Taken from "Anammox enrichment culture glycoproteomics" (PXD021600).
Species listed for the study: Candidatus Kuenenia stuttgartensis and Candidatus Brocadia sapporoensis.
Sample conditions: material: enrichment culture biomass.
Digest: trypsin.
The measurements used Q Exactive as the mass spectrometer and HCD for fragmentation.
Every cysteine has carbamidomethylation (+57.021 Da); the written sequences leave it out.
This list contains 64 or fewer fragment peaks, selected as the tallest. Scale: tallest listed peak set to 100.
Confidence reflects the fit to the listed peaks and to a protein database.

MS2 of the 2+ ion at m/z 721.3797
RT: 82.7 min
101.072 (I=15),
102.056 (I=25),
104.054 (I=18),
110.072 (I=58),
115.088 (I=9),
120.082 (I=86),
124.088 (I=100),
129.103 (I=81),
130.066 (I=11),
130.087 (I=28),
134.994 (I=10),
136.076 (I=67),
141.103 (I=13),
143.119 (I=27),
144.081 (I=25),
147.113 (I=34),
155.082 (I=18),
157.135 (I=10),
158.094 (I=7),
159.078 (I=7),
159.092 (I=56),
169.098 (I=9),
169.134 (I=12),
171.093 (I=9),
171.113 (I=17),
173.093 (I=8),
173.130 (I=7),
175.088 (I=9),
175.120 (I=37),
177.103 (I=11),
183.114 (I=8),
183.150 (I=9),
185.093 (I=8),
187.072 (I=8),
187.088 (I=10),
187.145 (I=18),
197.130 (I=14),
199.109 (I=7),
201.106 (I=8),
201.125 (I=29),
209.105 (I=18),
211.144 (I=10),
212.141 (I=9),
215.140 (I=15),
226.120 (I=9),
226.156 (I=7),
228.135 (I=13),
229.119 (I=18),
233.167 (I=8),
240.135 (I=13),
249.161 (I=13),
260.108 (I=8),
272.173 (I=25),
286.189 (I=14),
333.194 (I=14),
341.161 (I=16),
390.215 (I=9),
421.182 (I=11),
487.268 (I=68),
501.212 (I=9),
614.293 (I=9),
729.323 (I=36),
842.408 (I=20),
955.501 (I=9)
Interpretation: HGE[Methyl]YLDLLPGWK
Match confidence: low, 45%
Alternative assignments: none found
Fragment ions: 110.072: Imm-H | 129.103: y1-H2O | 130.087: y1-NH3 | 136.076: Imm-Y | 147.113: y1 | 159.092: Imm-W | 333.194: y2 | 341.161: int. PGW | 390.215: y3 | 487.268: y4 | 501.212: b4 | 614.293: b5 | 729.323: b6 | 842.408: b7 | 955.501: b8